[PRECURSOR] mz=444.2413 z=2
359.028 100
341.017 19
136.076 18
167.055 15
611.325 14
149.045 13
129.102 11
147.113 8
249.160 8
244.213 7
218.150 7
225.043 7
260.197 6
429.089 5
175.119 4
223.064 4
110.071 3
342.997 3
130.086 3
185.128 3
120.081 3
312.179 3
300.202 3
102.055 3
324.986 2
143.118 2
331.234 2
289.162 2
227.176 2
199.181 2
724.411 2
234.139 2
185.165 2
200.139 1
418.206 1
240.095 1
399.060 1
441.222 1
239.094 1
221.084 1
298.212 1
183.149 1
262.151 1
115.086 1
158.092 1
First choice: YIGLEHR
Probability correct: 99%
Mods: none
Chemical formula: C40H62N12O11
Calculated mass: 886.4661 Da
Matched intensity: 19%
Backbone bonds with an ion: 5 of 6
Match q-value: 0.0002
Taxon: Entamoeba histolytica
Neutral mass: 886.468 Da
Stretches of unproven order: G3-L4
Assigned peaks:
359.028 100 = unassigned
341.017 19 = unassigned
136.076 18 = Y immonium
167.055 15 = unassigned
611.325 14 = y5
149.045 13 = unassigned
129.102 11 = unassigned
147.113 8 = unassigned
249.160 8 = a2
244.213 7 = unassigned
218.150 7 = unassigned
225.043 7 = unassigned
260.197 6 = unassigned
429.089 5 = unassigned
175.119 4 = y1
223.064 4 = unassigned
110.071 3 = H immonium
342.997 3 = unassigned
130.086 3 = unassigned
185.128 3 = unassigned
120.081 3 = unassigned
312.179 3 = y2
300.202 3 = unassigned
102.055 3 = E immonium
324.986 2 = unassigned
143.118 2 = unassigned
331.234 2 = unassigned
289.162 2 = unassigned
227.176 2 = unassigned
199.181 2 = unassigned
724.411 2 = y6
234.139 2 = unassigned
185.165 2 = unassigned
200.139 1 = unassigned
418.206 1 = unassigned
240.095 1 = unassigned
399.060 1 = unassigned
441.222 1 = y3
239.094 1 = unassigned
221.084 1 = unassigned
298.212 1 = unassigned
183.149 1 = unassigned
262.151 1 = unassigned
115.086 1 = unassigned
158.092 1 = y1-17

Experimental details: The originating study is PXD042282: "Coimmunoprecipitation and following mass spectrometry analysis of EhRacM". Source species: Entamoeba histolytica HM-1:IMSS. Experimental condition: strain: HM-1:IMSS; material: trophozoites; genotype: HA-EhRacM overexpression; treatment: DSP crosslinking; medium: BIS medium; extract: anti-HA co-immunoprecipitation eluate. Protease: trypsin. The data come from Orbitrap Fusion Lumos.